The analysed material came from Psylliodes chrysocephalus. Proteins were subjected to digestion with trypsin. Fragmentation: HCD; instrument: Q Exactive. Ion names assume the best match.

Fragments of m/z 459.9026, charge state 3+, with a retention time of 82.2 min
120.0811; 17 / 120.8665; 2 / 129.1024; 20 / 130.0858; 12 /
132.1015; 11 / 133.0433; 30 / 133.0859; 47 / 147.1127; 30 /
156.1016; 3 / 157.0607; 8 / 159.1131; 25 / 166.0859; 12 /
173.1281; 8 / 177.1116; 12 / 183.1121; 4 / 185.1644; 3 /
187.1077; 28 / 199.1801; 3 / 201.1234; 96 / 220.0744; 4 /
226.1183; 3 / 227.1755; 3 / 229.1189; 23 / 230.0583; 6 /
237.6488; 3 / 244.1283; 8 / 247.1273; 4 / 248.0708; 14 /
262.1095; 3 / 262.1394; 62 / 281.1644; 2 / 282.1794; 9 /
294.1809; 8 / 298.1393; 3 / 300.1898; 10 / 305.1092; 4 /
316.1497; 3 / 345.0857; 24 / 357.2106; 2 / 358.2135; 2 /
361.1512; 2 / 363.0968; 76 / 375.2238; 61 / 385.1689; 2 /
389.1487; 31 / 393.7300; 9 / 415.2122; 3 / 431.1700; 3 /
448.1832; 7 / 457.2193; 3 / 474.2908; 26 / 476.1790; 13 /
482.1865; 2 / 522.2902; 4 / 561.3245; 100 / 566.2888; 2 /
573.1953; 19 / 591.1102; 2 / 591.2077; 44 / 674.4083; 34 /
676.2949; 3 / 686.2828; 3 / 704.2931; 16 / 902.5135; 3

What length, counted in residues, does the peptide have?
Its length is 12 residues.

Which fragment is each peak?
147.1127: y1 +K, 262.1394: y2 +D, 375.2238: y3 +L, 474.2908: y4 +V, 237.6488: y4^2, 561.3245: y5 +S, 281.1644: y5^2, 674.4083: y6 +L, 902.5135: y8 +DI, 229.1189: b2 +DI, 389.1487: b3 +C(cam), 476.1790: b4 +S, 591.2077: b5 +D, 704.2931: b6 +I, 129.1024: y1-H2O, 130.0858: y1-NH3, 244.1283: y2-H2O, 357.2106: y3-H2O, 566.2888: y10-H2O^2, 573.1953: b5-H2O, 686.2828: b6-H2O, 201.1234: a2, 361.1512: a3, 448.1832: a4, 676.2949: a6, 159.1131: int. SV-CO, 187.1077: int. SV, 199.1801: int. IL-CO, 220.0744: int. C(cam)S-CO, 227.1755: int. IL, 230.0583: int. C(cam)S-H2O, 248.0708: int. C(cam)S, 282.1794: int. LSV-H2O, 298.1393: int. SDI-H2O, 300.1898: int. LSV, 316.1497: int. SDI, 345.0857: int. C(cam)SD-H2O, 363.0968: int. C(cam)SD, 133.0433: imm. C(cam)

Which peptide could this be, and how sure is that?
  DIC(cam)SDILSVLDK | 99%

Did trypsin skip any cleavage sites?
The peptide contains none.